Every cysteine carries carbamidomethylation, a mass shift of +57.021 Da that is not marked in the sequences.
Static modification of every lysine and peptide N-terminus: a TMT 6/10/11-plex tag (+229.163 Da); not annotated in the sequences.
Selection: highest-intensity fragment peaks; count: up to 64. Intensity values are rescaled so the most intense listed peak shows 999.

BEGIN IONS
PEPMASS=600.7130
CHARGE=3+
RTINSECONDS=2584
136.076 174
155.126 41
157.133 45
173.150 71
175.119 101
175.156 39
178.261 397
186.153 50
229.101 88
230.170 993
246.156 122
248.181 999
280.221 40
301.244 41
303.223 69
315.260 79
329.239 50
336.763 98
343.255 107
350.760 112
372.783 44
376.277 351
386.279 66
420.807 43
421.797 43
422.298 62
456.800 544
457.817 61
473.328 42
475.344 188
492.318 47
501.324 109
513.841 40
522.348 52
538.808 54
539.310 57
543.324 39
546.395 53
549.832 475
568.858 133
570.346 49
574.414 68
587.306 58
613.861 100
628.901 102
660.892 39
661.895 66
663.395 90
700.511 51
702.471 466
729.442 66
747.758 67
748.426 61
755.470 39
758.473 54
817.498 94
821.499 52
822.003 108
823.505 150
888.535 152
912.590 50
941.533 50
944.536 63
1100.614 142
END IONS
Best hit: IKPDAN[Deamidated]GAVVK
Est. probability: 0.99
Theoretical neutral mass: 1799.1125 Da; Bond coverage: 8 of 10; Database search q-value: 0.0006; Source protein: RNA helicase (LOC100766941, G3IG24); Neutral mass: 1799.117 Da; Residues whose order the peaks leave open: P3-D4, G7-A8
Explained peaks: 376.277 (y1); 475.344 (y2); 574.414 (y3); 702.471 (y5); 817.498 (y6); 888.535 (y7); 1100.614 (y9); 729.442 (y10^2); 343.255 (b1); 700.511 (b2); 350.760 (b2^2); 912.590 (b4); 456.800 (b4^2); 492.318 (b5^2); 549.832 (b6^2); 613.861 (b8^2); 663.395 (b9^2); 315.260 (a1); 570.346 (int. KPD); 230.170 (intact tag)

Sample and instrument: The sample was prepared from Cricetulus griseus. enzyme=trypsin. Instrument: Orbitrap Fusion Lumos (fragmentation by HCD).